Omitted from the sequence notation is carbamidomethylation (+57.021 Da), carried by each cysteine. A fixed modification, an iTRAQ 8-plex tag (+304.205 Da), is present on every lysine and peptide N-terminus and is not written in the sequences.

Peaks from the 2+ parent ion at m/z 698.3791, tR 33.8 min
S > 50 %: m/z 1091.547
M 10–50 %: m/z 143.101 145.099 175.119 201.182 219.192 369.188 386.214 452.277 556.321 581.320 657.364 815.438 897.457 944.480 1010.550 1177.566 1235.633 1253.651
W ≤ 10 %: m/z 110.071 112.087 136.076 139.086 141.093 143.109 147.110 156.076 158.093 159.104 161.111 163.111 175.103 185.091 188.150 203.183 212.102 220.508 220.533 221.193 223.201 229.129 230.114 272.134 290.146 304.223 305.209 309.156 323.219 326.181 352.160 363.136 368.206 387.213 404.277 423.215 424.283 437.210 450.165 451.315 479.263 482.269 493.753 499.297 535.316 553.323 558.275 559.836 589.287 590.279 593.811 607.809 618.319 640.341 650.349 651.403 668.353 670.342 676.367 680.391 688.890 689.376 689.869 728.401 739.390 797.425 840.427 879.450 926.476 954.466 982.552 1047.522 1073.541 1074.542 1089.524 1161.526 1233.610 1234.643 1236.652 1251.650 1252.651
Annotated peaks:
y1 175.12
y3 386.21
y4 499.30
y5 556.32
y6 657.36
y7 728.40
y8 815.44
y9 944.48
b1 452.28
b2 581.32
b3 668.35
b4 739.39
b5 840.43
b6 897.46
b7 1010.55
y1-NH3 158.09
y2-NH3 272.13
y3-H2O 368.21
y3-NH3 369.19
y4-NH3 482.27
y6-NH3 640.34
y8-H2O 797.43
y9-H2O 926.48
b3-H2O 650.35
b6-H2O 879.45
a1 424.28
a2 553.32
a7 982.55
precursor-H2O^2 689.38
precursor-NH3^2 689.87
int ATG-H2O 212.10
int ATG 230.11
immonium R-NH3 112.09
Best match: FESATGLPNR (prob. 50%); alternatively FESATGIPNR (prob. 50%)
These differ only by I and L, which have the same mass.

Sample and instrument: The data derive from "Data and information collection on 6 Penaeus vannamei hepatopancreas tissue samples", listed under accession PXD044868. Sample from Penaeus vannamei. Recorded for this sample: material: hepatopancreas; treatment: white spot syndrome virus infection; time: 12 h post infection. Proteins were subjected to digestion with trypsin. MS/MS acquired on Q Exactive HF.